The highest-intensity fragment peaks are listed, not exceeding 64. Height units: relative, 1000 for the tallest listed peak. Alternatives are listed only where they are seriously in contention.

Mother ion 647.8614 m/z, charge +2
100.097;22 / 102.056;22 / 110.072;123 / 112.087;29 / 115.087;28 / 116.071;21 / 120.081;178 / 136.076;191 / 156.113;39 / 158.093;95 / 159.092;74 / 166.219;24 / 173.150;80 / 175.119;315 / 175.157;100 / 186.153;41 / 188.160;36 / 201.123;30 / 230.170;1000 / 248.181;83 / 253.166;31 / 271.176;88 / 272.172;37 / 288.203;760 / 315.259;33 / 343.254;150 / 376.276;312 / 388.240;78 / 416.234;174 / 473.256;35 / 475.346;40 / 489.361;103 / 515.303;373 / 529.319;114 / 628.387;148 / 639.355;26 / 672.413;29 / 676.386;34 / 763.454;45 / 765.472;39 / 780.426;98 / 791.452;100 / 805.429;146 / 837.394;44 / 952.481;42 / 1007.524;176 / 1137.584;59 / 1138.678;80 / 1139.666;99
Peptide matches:
1) [TMT6plex]-IGDLYTDLR | 99%
Modified residues: a TMT 6/10/11-plex tag on the N-terminus
Formula: C55[13C]4H96N13[15N]O18
Precursor error: -3.8 ppm
Intensity explained: 61%
Labelled peaks:
100.097;22 [?] / 102.056;22 [?] / 110.072;123 [?] / 112.087;29 [Imm-R-NH3] / 115.087;28 [?] / 116.071;21 [?] / 120.081;178 [?] / 136.076;191 [Imm-Y] / 156.113;39 [?] / 158.093;95 [y1-NH3] / 159.092;74 [?] / 166.219;24 [?] / 173.150;80 [?] / 175.119;315 [y1] / 175.157;100 [?] / 186.153;41 [?] / 188.160;36 [?] / 201.123;30 [?] / 230.170;1000 [whole tag] / 248.181;83 [?] / 253.166;31 [?] / 271.176;88 [y2-NH3] / 272.172;37 [?] / 288.203;760 [y2] / 315.259;33 [a1] / 343.254;150 [b1] / 376.276;312 [?] / 388.240;78 [?] / 416.234;174 [?] / 473.256;35 [?] / 475.346;40 [?] / 489.361;103 [?] / 515.303;373 [b3] / 529.319;114 [?] / 628.387;148 [b4] / 639.355;26 [parent-NH3^2+] / 672.413;29 [?] / 676.386;34 [?] / 763.454;45 [a5] / 765.472;39 [?] / 780.426;98 [y6] / 791.452;100 [b5] / 805.429;146 [?] / 837.394;44 [?] / 952.481;42 [y8] / 1007.524;176 [b7] / 1137.584;59 [?] / 1138.678;80 [?] / 1139.666;99 [?]
Probable second peptide in the scan: [TMT6plex]-GEIFELK[TMT6plex] [z=2] - y1 376.276; b2 416.234; y2 489.361; b3 529.319; b4 676.386; y4 765.472; b5 805.429

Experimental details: Derived from Danio rerio. The sample: material: testis; time: 21 days exposure. The sample was digested using trypsin. The mass spectrometer was Q Exactive.